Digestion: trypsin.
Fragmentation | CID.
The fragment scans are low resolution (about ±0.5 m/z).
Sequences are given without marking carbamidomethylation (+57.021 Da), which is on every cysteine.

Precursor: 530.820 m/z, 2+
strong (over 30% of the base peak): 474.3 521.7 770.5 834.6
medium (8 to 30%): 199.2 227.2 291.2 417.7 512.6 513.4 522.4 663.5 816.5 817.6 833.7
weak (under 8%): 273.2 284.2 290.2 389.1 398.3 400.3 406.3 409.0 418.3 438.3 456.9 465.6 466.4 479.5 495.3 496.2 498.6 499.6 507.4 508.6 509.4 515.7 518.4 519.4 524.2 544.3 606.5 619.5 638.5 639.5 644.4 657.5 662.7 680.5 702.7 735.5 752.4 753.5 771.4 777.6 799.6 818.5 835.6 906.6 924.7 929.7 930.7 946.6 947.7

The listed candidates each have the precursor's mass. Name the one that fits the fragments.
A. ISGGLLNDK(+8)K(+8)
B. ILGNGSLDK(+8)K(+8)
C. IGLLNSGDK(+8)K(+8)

Answer: B

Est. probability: 0.99
Labelled peaks:
- a2, 199.2
- b2, 227.2
- y2-H2O, 273.2
- y2, 291.2
- b4, 398.3
- y8^2, 417.7
- y9^2, 474.3
- y4, 519.4
- precursor-H2O^2, 521.7
- y5, 606.5
- y6, 663.5
- b8-H2O, 752.4
- b8-NH3, 753.5
- b8, 770.5
- b8 isotope, 771.4
- y7, 777.6
- y8-H2O, 816.5
- y8-NH3, 817.6
- y8-NH3 isotope, 818.5
- y8, 834.6
- y8 isotope, 835.6
- b9, 906.6
- y9-NH3, 930.7
- y9, 947.7